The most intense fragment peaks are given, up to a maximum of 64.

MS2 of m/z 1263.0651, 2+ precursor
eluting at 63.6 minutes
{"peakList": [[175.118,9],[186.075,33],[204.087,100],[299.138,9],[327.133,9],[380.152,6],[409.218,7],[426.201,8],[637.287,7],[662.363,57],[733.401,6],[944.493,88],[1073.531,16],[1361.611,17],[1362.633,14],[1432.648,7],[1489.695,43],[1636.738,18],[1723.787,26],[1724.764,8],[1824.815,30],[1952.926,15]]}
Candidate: YYVM(+15.99)GATSFGAGC(+57.02)AEPNAPGVYAR
Chance of being right: 99%
Mods: oxidation on M4 and carbamidomethylation on C13
Precursor mass error: +0.2 ppm
Share of listed intensity explained: 68%
Protein match: Peptidase S1 domain-containing protein (DPMN_026703, A0A9D4RDS5)
Position in protein: 191-214
Measured neutral mass: 2524.116 Da
Order taken from the database: G5-A6, G12-A14, P16-N17, P19-V21, Y22-A23
Assigned peaks:
m/z 175.118: y1
m/z 299.138: a2
m/z 327.133: b2
m/z 409.218: y3
m/z 426.201: b3
m/z 662.363: y6
m/z 733.401: y7
m/z 944.493: y9
m/z 1073.531: y10
m/z 1361.611: y13
m/z 1432.648: y14
m/z 1489.695: y15
m/z 1636.738: y16
m/z 1723.787: y17
m/z 1824.815: y18
m/z 1952.926: y20

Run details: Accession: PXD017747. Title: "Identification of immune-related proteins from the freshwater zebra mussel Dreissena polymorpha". Derived from Dreissena polymorpha. Enzyme used for proteolysis: trypsin. Acquisition instrument: Q Exactive HF.